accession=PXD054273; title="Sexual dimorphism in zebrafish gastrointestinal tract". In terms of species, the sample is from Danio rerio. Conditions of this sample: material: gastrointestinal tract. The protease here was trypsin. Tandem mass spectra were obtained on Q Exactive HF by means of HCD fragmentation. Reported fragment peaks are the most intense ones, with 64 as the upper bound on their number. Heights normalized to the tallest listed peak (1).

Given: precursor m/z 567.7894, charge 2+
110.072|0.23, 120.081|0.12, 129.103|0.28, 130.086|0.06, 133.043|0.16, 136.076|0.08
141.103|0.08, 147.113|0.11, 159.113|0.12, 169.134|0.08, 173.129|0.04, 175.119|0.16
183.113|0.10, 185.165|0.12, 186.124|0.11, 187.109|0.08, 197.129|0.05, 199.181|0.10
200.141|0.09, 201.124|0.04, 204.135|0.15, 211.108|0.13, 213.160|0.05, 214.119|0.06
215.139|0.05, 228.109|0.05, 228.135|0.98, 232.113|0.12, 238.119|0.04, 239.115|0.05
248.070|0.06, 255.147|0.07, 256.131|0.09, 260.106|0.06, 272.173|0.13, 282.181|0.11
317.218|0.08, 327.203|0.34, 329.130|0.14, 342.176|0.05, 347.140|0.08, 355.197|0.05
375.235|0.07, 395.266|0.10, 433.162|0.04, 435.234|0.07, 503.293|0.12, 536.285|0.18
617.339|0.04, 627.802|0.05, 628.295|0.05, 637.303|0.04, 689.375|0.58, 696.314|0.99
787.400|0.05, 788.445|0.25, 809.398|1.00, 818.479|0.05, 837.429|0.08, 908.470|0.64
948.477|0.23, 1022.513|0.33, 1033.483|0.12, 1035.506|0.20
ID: VSC(+57.02)VWQTVR (99%)
Modifications: carbamidomethylation on C3
Bonds covered: 7 of 8
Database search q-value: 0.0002
Observed mass: 1133.564 Da
What each peak is: 133.043 imm. C(cam), 159.113 a2+, 175.119 y1+, 187.109 b2+, 329.130 b3-H2O+, 347.140 b3+, 375.235 y3+, 503.293 y4+, 689.375 y5+, 788.445 y6+, 948.477 y7+, 1035.506 y8+